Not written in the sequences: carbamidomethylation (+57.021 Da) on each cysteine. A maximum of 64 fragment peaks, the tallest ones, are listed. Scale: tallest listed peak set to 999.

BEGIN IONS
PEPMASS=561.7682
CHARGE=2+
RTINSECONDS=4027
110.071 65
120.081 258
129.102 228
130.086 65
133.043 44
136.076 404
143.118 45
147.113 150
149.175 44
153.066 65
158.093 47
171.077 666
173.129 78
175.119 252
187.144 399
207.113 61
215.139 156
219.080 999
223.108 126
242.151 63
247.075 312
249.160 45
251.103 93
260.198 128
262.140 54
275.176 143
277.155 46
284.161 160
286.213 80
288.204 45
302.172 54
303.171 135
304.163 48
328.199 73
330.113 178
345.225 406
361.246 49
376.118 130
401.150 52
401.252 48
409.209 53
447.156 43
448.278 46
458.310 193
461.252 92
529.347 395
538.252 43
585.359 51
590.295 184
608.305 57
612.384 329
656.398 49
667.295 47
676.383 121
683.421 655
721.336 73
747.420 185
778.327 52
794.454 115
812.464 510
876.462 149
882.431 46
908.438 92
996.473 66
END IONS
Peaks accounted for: y1-NH3 (158.093) | y1 (175.119) | a2 (219.080) | internal AIG (242.151) | b2 (247.075) | y2 (288.204) | y3-NH3 (328.199) | y3 (345.225) | b3 (376.118) | b4 (447.156) | y4 (458.310) | y5 (529.347) | y6-CH4SO (612.384) | y6 (676.383) | y7-CH4SO (683.421) | y7 (747.420) | y8-CH4SO (812.464) | y8 (876.462)
Proposed peptide: DMEAM(+15.99)AIGLR (0.99)
Matched intensity: 48%
Source protein: Tyrosine phenol-lyase (tpl, Q8RHM6)
Neutral mass: 1121.522 Da
Likely co-fragmented peptide: TIIQEEFDK, charge 2, m/z 561.79; its peaks: y1 (147.113) | b2 (215.139) | y2 (262.140) | y3 (409.209) | y4 (538.252) | y5 (667.295) | y7 (908.438)

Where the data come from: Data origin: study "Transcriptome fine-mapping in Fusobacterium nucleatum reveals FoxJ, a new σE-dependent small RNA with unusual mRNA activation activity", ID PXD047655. The sample was prepared from Fusobacterium nucleatum subsp. nucleatum ATCC 23726. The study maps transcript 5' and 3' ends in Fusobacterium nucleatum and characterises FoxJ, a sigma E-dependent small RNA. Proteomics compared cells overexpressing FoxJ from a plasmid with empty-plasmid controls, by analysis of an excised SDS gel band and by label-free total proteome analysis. Conditions of this sample: strain: ATCC 23726; material: cells; genome: NZ_CP028109.1. Digested with trypsin. Spectra were recorded on Orbitrap Fusion using HCD fragmentation.